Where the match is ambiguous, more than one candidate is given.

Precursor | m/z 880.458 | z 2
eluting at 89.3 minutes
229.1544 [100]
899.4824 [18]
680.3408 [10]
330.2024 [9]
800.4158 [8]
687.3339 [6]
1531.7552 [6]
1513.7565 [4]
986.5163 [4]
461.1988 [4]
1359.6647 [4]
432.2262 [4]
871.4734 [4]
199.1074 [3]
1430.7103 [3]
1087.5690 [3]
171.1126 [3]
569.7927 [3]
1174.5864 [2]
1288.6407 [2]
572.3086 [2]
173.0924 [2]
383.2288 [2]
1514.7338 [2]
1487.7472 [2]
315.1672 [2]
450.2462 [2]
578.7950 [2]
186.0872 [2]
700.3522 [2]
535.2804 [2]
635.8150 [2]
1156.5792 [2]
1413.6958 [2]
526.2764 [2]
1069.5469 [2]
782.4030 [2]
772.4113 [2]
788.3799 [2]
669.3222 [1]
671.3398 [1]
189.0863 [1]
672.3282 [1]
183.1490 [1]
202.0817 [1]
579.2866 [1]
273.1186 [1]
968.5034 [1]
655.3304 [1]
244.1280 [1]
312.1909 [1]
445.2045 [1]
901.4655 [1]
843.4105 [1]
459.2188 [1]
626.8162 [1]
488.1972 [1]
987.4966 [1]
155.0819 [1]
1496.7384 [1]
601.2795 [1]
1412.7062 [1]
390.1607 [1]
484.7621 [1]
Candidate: KADGSLDLVSTSNAATPL - 0.99
Molecular formula: C74H126N20O29; Bonds covered: 13 of 17; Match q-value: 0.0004; From protein: Superoxide dismutase (sodB, Q1LR01); Protein's organism: Cupriavidus metallidurans; Neutral mass: 1758.901 Da; Termini: one end was not made by the enzyme
What each peak is: 155.0819 [int AT-H2O]; 171.1126 [int TP-CO]; 173.0924 [int AT]; 186.0872 [int NA]; 189.0863 [int ST]; 199.1074 [int TP]; 202.0817 [int SN]; 229.1544 [y2]; 244.1280 [int AAT]; 273.1186 [int SNA]; 312.1909 [y3-H2O]; 315.1672 [b3]; 330.2024 [y3]; 383.2288 [y4-H2O]; 390.1607 [int STSN]; 450.2462 [b9++]; 459.2188 [b5]; 484.7621 [b10-H2O++]; 535.2804 [b11-H2O++]; 572.3086 [b6]; 578.7950 [b12-H2O++]; 579.2866 [b12-NH3++]; 635.8150 [b13-H2O++]; 669.3222 [b7-H2O]; 671.3398 [b14-H2O++]; 680.3408 [b14++]; 687.3339 [b7]; 782.4030 [b8-H2O]; 800.4158 [b8]; 843.4105 [y9-H2O]; 899.4824 [b9]; 968.5034 [b10-H2O]; 986.5163 [b10]; 1069.5469 [b11-H2O]; 1087.5690 [b11]; 1156.5792 [b12-H2O]; 1174.5864 [b12]; 1288.6407 [b13]; 1359.6647 [b14]; 1412.7062 [b15-H2O]; 1413.6958 [b15-NH3]; 1430.7103 [b15]; 1513.7565 [b16-H2O]; 1514.7338 [b16-NH3]; 1531.7552 [b16]

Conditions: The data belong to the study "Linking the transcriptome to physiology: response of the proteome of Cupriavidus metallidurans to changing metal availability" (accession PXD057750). Species: Cupriavidus metallidurans CH34. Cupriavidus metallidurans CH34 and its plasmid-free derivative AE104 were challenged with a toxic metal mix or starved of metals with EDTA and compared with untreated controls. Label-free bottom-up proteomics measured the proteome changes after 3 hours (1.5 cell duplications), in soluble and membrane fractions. Ultrasonication, ultracentrifugation into soluble and membrane fractions, SP3 digestion with trypsin/Lys-C, C18 cleanup; 180 min nanoLC gradient, Orbitrap Exploris 480 with FAIMS, label-free. Experimental condition: medium: Tris-buffered mineral salt medium with sodium gluconate. Enzyme: trypsin. These are HCD spectra acquired on Orbitrap Exploris 480.